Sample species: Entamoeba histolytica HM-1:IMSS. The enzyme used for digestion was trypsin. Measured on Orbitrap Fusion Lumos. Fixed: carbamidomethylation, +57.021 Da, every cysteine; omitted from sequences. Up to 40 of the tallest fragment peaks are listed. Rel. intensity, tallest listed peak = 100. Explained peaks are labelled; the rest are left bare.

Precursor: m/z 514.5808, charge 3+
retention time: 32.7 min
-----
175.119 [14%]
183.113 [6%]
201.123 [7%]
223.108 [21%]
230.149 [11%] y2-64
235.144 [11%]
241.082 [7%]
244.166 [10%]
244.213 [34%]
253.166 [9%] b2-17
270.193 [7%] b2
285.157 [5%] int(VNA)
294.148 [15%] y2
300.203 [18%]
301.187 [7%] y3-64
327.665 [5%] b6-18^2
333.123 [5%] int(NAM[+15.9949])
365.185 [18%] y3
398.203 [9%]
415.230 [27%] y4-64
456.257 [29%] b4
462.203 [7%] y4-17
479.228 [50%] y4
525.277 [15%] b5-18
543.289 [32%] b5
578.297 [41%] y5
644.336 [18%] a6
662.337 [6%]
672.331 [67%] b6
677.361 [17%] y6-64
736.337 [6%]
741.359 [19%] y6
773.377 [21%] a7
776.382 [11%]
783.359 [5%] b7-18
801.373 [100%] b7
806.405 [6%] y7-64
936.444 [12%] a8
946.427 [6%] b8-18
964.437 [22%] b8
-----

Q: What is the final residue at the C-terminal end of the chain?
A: Residue: lysine (K).

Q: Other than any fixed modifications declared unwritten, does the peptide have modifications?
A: Yes, record oxidation on M12.

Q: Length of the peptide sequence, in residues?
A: A total of 13 residues.

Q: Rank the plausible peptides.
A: IRADSEEYVNAM[+15.9949]K
Confidence: high